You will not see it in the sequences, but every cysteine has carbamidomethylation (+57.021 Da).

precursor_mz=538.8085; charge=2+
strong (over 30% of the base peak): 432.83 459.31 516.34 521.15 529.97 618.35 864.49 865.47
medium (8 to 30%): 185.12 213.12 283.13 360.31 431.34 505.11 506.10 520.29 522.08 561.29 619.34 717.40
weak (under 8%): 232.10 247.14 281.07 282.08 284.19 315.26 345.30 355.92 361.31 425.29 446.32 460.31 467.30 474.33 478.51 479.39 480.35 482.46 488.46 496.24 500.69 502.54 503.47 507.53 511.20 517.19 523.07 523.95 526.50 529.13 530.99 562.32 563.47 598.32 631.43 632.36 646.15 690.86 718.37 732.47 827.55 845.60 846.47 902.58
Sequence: LVFVGDTLGR
Probability: 99%
Competing matches: none in contention
Modifications: none; Chemical formula: C49H81N13O14; Calculated monoisotopic mass: 1075.6026 Da; Explained intensity: 70%; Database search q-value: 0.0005; Protein match: Embryonal Fyn-associated substrate (Efs, Q64355); Organism: Mus musculus
Assignments: a2 at 185.12, b2 at 213.12, y2 at 232.10, y3 at 345.30, b3 at 360.31, b3 13C at 361.31, a4 at 431.34, y8²⁺ at 432.83, y4 at 446.32, b4 at 459.31, b4 13C at 460.31, b5 at 516.34, b5 13C at 517.19, p-H2O²⁺ at 529.97, y5 at 561.29, y5 13C at 562.32, y6 at 618.35, y6 13C at 619.34, b6 at 631.43, y7 at 717.40, y7 13C at 718.37, b7 at 732.47, b8-H2O at 827.55, b8 at 845.60, y8-H2O at 846.47, y8 at 864.49, y8 13C at 865.47, b9 at 902.58

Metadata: The biological material was derived from Mus musculus. HA-tagged mu-opioid receptor (HA-MOP) knock-in mice were used to immunoisolate the receptor from brain, to map agonist-induced phosphorylation and to look for peptides of proposed C-terminal splice variants. Mice received saline, morphine, fentanyl or etonitazene, and the HA-MOP gel band of each brain immunoprecipitate was analysed by repeated nanoLC-MS/MS injections. The sample: material: brain HA immunoprecipitate, HA-MOP gel band; genotype: HA-MOP knock-in (HA-tagged Oprm1); treatment: fentanyl; dose: 300 µg/kg i.p; time: 15 min; extract: anti-HA immunoprecipitation, in-gel tryptic digest. Proteolysis: trypsin. Spectra were acquired by CID fragmentation; the instrument was LTQ Orbitrap Velos. Fragment masses are of low resolution, good to about 0.5 m/z.